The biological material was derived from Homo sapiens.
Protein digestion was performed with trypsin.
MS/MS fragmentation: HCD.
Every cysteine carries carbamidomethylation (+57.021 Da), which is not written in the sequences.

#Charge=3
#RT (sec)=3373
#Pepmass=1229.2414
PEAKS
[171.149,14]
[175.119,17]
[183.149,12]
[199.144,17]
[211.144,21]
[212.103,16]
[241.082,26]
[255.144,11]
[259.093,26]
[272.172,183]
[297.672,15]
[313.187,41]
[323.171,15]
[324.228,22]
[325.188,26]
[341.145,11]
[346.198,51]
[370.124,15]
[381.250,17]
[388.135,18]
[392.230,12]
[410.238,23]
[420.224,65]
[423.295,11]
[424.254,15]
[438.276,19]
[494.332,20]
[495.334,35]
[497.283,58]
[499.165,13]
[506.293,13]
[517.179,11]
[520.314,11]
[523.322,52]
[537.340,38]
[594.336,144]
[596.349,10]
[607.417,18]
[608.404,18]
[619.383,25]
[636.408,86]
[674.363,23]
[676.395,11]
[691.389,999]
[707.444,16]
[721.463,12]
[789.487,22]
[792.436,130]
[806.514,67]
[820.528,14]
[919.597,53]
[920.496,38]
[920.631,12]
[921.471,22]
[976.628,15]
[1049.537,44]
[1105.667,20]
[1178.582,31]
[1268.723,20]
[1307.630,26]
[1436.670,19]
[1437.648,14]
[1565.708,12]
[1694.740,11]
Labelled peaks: y1 +R at 175.12; y2 +P at 272.17; y4 +PQ at 497.28; y5 +P at 594.34; y5^2 at 297.67; y6 +P at 691.39; y6^2 at 346.20; y7 +T at 792.44; y8 +Q at 920.50; y9 +E at 1049.54; y10 +E at 1178.58; y11 +E at 1307.63; y12 +E at 1436.67; y13 +E at 1565.71; y14 +E at 1694.74; b2 +VV at 199.14; b3 +N at 313.19; b4 +P at 410.24; b5 +L at 523.32; b6 +I at 636.41; b8 +GL at 806.51; b9 +L at 919.60; b10 +G at 976.63; b11 +E at 1105.67; b12 +Y at 1268.72; y2-NH3 at 255.14; y6-NH3 at 674.36; b4-H2O at 392.23; b5-NH3 at 506.29; b6-NH3 at 619.38; b8-NH3 at 789.49; a2 at 171.15; internal-PL-CO at 183.15; internal-PL at 211.14; internal-NP at 212.10; internal-EE-H2O at 241.08; internal-EE at 259.09; internal-PPQ at 323.17; internal-PLI at 324.23; internal-NPL at 325.19; internal-EEE-H2O at 370.12; internal-PLIG at 381.25; internal-EEE at 388.14; internal-PPPQ at 420.22; internal-VNPL at 424.25; internal-PLIGL at 494.33; internal-EEEE at 517.18; internal-PLIGLL at 607.42
Putative peptide: VVNPLIGLLGEYGGDSDYEEEEEEEQTPPPQPR
Estimated confidence: 0.99
PTMs: none; Formula: C160H241N39O61; Calculated monoisotopic mass: 3684.6955 Da; Cleavages seen: 23 of 32; Taxon: Homo sapiens; Residues whose order the peaks leave open: G7-L8, G13-E19, P30-Q31